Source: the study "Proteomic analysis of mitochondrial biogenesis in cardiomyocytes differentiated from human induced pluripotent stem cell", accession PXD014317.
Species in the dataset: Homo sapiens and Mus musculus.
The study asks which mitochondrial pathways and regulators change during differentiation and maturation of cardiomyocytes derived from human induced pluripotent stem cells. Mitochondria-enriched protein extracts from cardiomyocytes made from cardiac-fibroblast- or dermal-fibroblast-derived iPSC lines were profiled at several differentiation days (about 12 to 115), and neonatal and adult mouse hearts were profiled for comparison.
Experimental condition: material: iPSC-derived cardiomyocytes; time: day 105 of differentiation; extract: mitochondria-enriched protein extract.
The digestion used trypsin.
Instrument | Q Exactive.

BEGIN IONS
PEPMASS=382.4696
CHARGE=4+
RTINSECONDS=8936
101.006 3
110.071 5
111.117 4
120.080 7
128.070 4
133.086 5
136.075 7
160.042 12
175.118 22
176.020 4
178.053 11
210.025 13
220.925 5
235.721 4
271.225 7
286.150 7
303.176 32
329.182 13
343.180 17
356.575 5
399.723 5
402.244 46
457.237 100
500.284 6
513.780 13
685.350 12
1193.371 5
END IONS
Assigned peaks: 175.12 = y1 +R; 303.18 = y2 +Q; 402.24 = y3 +V; 685.35 = b5; 343.18 = b5++; 399.72 = b6++ +I; 457.24 = b7++ +D; 513.78 = b8++ +L; 286.15 = y2-NH3; 110.07 = imm. H; 120.08 = imm. F
Plausible peptides:
* FRFPHIDLVVQR (prob. 0.99)
Modified residues: none
Molecular formula: C72H111N21O16
Cleavages seen: 7 of 11
From protein: Protein Niban 1 (NIBAN1, Q9BZQ8)
Residues: 427-438
Species: Homo sapiens
Measured neutral mass: 1525.849 Da